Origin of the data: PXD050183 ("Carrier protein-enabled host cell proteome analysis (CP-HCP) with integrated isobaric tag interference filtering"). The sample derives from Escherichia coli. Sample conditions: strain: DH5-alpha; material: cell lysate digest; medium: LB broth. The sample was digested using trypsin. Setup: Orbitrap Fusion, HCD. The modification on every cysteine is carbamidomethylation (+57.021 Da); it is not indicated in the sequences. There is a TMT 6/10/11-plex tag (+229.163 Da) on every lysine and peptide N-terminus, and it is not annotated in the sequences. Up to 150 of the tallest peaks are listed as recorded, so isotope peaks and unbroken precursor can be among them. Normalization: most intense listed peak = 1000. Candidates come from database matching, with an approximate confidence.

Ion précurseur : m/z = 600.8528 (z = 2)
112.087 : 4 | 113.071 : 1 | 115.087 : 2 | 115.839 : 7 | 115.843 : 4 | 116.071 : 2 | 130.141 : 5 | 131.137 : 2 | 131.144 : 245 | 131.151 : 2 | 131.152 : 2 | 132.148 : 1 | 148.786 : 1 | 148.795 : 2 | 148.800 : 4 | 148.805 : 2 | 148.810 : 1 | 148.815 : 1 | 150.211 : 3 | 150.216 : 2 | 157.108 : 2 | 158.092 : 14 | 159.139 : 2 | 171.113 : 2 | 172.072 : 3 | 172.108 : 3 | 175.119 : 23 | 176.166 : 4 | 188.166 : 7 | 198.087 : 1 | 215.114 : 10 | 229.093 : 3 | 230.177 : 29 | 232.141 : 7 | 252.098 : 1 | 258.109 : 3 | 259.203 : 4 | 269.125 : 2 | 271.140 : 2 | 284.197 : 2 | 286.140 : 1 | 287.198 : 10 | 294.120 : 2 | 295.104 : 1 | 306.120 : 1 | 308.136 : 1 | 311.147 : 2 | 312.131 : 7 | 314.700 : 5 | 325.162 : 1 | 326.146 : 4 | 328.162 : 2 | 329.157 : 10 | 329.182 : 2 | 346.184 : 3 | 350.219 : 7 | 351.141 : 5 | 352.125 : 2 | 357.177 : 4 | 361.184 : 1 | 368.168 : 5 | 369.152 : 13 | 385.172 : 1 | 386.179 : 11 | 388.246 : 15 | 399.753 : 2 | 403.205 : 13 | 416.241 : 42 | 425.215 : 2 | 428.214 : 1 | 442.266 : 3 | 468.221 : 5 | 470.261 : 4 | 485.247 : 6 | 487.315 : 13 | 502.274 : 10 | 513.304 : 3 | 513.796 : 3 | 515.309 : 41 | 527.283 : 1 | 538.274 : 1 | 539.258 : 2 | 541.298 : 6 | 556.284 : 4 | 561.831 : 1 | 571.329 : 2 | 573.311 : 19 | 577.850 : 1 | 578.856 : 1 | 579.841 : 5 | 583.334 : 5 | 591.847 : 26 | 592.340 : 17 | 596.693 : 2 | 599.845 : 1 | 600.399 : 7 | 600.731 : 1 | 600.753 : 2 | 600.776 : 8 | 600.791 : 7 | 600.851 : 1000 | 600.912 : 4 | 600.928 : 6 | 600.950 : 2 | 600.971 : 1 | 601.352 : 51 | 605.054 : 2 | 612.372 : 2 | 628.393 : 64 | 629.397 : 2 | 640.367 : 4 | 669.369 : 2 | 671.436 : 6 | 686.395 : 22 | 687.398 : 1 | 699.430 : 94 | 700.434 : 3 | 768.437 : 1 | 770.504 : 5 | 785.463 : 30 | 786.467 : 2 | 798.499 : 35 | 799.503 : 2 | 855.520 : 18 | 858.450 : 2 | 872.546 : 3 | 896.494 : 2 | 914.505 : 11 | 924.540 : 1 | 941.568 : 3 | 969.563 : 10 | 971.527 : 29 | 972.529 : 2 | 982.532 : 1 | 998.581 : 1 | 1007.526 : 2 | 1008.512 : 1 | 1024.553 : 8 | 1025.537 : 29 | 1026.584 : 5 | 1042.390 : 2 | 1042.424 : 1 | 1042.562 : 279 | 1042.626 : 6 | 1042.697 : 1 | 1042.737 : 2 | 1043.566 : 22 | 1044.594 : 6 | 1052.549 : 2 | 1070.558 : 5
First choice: GEVLAVGNGR, 99%
PTMs: only the fixed ones
Calculated mass: 1199.6825 Da
Precursor error: +7.1 ppm
Bond coverage: 9 of 9
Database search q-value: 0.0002
Taxon: Escherichia coli
Stretches of unproven order: none
What each peak is: 112.087 is immonium R-NH3; 130.141 is reporter; 131.137 is reporter; 131.144 is reporter; 131.151 is reporter; 132.148 is reporter 13C; 157.108 is y1-H2O+; 158.092 is y1-NH3+; 171.113 is int AV; 172.072 is int GN; 175.119 is y1+; 215.114 is y2-NH3+; 229.093 is int GNG; 232.141 is y2+; 271.140 is int VGN; 284.197 is int VLA; 287.198 is b1+; 328.162 is int VGNG; 329.157 is y3-NH3+; 346.184 is y3+; 386.179 is y4-NH3+; 388.246 is a2+; 403.205 is y4+; 416.241 is b2+; 485.247 is y5-NH3+; 487.315 is a3+; 502.274 is y5+; 515.309 is b3+; 556.284 is y6-NH3+; 573.311 is y6+; 591.847 is p-H2O++; 592.340 is p-NH3++; 600.851 is p++; 628.393 is b4+; 629.397 is b4+ 13C; 669.369 is y7-NH3+; 671.436 is a5+; 686.395 is y7+; 687.398 is y7+ 13C; 699.430 is b5+; 700.434 is b5+ 13C; 768.437 is y8-NH3+; 770.504 is a6+; 785.463 is y8+; 786.467 is y8+ 13C; 798.499 is b6+; 799.503 is b6+ 13C; 855.520 is b7+; 896.494 is y9-H2O+; 914.505 is y9+; 941.568 is a8+; 969.563 is b8+; 998.581 is a9+; 1026.584 is b9+